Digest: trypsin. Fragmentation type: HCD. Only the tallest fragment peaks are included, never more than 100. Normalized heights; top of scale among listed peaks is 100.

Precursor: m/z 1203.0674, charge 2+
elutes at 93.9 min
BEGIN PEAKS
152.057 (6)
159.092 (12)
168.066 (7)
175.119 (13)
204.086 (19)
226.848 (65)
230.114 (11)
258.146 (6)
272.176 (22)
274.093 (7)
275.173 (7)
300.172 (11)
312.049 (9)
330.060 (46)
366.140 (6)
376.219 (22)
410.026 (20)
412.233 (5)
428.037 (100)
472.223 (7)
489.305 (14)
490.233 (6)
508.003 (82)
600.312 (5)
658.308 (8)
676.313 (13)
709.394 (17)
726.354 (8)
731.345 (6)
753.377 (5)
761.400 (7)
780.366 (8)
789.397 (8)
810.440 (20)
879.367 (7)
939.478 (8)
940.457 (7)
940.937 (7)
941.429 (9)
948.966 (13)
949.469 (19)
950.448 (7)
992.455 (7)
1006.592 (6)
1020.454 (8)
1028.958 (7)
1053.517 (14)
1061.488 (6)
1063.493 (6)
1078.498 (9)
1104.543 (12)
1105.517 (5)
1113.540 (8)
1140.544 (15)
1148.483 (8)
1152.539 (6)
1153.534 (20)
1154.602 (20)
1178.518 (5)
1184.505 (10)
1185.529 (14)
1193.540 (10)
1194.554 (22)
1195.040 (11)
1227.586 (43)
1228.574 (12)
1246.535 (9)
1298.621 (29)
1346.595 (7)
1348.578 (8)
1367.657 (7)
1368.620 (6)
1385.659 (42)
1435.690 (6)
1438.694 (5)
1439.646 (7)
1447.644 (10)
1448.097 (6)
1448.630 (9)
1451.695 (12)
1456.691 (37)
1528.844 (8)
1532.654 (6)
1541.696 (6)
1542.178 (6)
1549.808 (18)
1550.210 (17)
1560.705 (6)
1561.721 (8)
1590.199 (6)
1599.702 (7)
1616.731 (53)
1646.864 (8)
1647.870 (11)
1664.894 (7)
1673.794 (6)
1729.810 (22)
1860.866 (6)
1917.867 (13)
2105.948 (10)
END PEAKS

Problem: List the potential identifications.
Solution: WLSTGMLC(+57.02)ASASSNETGYLTQK, 98%

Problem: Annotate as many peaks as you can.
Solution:
159.092  immonium W
230.114  int. ASA
258.146  y2-17
272.176  a2
275.173  y2
300.172  b2
376.219  y3
489.305  y4
658.308  b6-18
676.313  b6
709.394  y6
761.400  a7
789.397  b7
810.440  y7
939.478  y8
1020.454  b9
1053.517  y9
1140.544  y10
1178.518  b11
1194.554  precursor-17^2
1227.586  y11
1298.621  y12
1367.657  y13-18
1368.620  y13-17
1385.659  y13
1438.694  y14-18
1439.646  y14-17
1448.630  b14-18
1456.691  y14
1599.702  y15-17
1616.731  y15
1729.810  y16
1860.866  y17
1917.867  y18
2105.948  y20

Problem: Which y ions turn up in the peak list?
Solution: y2, y3, y4, y6, y7, y8, y9, y10, y11, y12, y13, y14, y15, y16, y17, y18 and y20.

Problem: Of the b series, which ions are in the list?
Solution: b2, b6, b7, b9 and b11.

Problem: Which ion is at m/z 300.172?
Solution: Ion b2 is the peak at m/z 300.172: the first 2 residues (WL), charge 1+.

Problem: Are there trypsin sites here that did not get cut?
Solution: No site was missed.